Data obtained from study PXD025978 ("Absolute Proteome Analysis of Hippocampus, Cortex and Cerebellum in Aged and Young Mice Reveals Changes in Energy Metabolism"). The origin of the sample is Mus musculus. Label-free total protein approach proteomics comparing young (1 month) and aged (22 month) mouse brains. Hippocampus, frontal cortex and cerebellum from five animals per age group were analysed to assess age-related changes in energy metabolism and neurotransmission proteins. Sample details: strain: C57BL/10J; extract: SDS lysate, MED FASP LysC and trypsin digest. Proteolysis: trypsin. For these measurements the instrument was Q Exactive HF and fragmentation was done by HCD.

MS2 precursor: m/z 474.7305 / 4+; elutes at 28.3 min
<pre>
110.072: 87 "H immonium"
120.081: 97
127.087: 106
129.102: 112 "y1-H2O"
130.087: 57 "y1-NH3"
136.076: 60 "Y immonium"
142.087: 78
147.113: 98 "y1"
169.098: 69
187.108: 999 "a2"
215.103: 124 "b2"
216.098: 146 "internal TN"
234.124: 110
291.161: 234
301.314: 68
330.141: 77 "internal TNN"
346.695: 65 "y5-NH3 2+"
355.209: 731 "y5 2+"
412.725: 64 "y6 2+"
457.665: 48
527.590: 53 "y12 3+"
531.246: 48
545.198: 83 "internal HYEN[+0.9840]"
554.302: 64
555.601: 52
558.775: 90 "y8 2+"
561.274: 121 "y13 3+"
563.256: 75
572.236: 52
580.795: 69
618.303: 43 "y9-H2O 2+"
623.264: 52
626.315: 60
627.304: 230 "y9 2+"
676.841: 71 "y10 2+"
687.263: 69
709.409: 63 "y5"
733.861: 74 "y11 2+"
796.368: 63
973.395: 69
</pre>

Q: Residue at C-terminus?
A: The residue is lysine (K).

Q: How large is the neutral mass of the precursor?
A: First m/z − 1.00728, then × 4: 1894.893 Da.

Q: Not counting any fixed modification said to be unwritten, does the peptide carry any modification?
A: Yes, the peptide bears deamidation on N10.

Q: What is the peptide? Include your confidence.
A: DVTNNVHYEN[+0.9840]YRSRK (confidence 0.99)